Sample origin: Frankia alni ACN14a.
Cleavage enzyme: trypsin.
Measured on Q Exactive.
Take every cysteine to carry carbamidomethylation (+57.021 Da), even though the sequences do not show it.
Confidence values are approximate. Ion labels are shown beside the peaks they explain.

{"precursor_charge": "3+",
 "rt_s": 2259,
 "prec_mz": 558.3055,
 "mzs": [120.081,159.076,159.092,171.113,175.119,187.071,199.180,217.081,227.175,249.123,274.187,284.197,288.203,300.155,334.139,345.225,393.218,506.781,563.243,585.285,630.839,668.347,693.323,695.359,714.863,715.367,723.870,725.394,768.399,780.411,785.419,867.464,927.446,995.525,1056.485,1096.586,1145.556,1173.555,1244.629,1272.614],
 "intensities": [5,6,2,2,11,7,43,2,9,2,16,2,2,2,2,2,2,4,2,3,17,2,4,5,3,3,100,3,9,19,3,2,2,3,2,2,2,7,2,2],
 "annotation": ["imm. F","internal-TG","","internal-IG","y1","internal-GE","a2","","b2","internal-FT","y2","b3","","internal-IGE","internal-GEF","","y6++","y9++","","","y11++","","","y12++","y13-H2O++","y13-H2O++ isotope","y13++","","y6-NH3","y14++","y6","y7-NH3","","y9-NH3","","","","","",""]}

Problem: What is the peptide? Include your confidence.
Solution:
- IIGEFTGAVPEREVR (confidence 99%)

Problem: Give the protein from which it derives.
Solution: Thioredoxin (FRAAL5903, Q0RDE1), residues 101 to 115.

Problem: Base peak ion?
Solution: The annotation at m/z 723.870 is y13++, which stands for the last 13 residues (GEFTGAVPEREVR), charge 2+.

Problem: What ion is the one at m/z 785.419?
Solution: The signal at m/z 785.419 is annotated y6: the last 6 residues (PEREVR), charge 1+.

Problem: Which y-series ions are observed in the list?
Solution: y1, y2, y6, y9, y11, y12, y13 and y14.